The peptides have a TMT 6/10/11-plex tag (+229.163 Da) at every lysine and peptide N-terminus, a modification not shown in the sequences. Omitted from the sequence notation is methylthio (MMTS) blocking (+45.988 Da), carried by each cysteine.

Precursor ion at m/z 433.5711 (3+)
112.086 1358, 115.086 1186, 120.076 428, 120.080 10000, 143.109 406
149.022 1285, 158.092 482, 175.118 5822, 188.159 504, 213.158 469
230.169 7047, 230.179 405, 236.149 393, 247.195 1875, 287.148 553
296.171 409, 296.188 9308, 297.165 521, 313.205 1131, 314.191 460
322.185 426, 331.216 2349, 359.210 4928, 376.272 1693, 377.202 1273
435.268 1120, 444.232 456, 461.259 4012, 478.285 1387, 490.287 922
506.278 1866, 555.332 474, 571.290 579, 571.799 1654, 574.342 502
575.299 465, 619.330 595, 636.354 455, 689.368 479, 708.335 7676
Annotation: 112.086 (imm(R-NH3)); 120.080 (imm(F)); 158.092 (y1-NH3); 175.118 (y1); 230.169 (whole tag); 296.188 (y4(2+)); 313.205 (y2-H2O); 314.191 (y2-NH3); 331.216 (y2); 359.210 (b1); 461.259 (y3-NH3); 478.285 (y3); 506.278 (b2); 574.342 (y4-NH3); 575.299 (b3-H2O); 689.368 (y5-NH3); 708.335 (b4)
Candidate: EFSDIFRR
P(correct): 0.99
Monoisotopic mass: 1297.6982 Da
Precursor mass error: -5.2 ppm
Cleavages seen: 6 of 7
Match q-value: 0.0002
Neutral mass: 1297.691 Da

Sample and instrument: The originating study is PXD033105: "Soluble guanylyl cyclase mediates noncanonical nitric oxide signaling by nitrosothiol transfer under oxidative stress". Species in the dataset: Mus musculus and Rattus norvegicus. The protease used was trypsin. The instrument used was Q Exactive HF.